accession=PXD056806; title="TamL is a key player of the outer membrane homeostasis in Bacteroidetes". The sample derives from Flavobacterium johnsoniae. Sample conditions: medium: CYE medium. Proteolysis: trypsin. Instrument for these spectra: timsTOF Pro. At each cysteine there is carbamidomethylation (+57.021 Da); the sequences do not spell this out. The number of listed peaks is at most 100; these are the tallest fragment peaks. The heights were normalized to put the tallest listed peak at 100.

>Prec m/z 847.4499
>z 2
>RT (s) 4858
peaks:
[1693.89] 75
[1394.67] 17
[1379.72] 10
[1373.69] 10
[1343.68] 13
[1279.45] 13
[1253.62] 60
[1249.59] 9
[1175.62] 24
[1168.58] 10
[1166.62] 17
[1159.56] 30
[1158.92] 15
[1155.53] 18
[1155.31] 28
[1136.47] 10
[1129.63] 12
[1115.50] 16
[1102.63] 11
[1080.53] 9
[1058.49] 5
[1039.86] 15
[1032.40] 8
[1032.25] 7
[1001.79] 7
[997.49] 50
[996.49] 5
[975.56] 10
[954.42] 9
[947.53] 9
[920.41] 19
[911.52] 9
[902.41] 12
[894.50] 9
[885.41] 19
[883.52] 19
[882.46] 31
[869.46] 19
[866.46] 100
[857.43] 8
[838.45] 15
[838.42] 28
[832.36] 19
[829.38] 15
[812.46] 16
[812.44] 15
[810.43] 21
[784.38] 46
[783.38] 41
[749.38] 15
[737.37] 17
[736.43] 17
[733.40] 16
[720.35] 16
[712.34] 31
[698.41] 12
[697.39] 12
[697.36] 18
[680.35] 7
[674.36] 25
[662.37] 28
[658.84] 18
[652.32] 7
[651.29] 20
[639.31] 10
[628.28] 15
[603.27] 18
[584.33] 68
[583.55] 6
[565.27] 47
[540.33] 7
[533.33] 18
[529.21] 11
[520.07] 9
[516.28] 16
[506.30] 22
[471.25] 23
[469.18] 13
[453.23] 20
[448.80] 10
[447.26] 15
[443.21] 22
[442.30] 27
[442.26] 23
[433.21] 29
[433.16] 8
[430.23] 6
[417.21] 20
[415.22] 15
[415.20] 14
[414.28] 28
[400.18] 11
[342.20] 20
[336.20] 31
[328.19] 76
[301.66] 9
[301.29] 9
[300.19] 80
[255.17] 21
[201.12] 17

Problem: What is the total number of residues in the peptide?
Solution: Residue count: 16.

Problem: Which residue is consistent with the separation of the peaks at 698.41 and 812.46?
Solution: Peak-to-peak difference 114.05; matches asparagine (N), residue mass 114.04.

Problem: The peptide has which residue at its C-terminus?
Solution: R, that is, arginine.

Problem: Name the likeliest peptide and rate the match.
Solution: LDVLSGLNVAFGGEFR
How sure: secure

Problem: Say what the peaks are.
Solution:
- a2, 201.12
- a3, 300.19
- b3, 328.19
- y8-NH3++, 433.21
- y5, 565.27
- b7, 698.41
- y6, 712.34
- y14++, 733.40
- y7, 783.38
- b8, 812.46
- parent-H2O++, 838.45
- y8, 882.46
- b9-NH3, 894.50
- b9, 911.52
- y9, 996.49
- b11, 1129.63
- y11, 1166.62
- y12, 1253.62
- parent, 1693.89
Looks chimeric with: SLVFSYMGFETSVVK/2 at m/z 847.43, with y5 533.33, y6 662.37, b6 697.36, y8 866.46, y12 1394.67